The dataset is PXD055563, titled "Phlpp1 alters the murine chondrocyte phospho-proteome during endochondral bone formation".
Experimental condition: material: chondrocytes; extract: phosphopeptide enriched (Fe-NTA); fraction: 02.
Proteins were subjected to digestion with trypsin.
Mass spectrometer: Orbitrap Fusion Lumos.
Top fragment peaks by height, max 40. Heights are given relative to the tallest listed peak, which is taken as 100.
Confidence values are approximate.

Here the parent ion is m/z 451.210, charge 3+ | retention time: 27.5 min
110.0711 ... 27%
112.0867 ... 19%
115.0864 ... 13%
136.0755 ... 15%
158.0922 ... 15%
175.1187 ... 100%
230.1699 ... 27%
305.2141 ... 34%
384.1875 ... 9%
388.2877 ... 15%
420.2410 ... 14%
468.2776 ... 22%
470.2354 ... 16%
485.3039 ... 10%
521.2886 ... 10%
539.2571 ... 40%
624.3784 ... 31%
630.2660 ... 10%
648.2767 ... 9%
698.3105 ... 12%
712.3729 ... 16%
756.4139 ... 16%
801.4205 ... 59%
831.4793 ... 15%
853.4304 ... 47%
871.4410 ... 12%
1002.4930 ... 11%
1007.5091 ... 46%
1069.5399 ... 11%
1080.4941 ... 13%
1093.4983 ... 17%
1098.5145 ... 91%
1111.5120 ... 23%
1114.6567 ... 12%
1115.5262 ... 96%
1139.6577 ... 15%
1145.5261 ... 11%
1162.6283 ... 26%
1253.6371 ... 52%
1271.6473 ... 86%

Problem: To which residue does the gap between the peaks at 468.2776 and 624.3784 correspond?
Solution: The two peaks differ by 156.1008; this matches arginine (R), residue mass 156.1011.

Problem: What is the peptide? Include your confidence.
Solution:
1) [TMTpro]-YRC[Carbamidomethyl]S[Phospho]PER (confidence 0.99)

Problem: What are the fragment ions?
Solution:
mz,ion
112.0867,imm. R-17
136.0755,imm. Y
158.0922,y1-17
175.1187,y1
305.2141,whole tag
384.1875,y3-17
468.2776,b1
470.2354,y4-98
624.3784,b2
630.2660,y5-98
756.4139,a3
853.4304,b4-98

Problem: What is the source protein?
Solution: Pleckstrin homology domain-containing family G member 3 (Plekhg3, Q4VAC9), residues 420 to 426.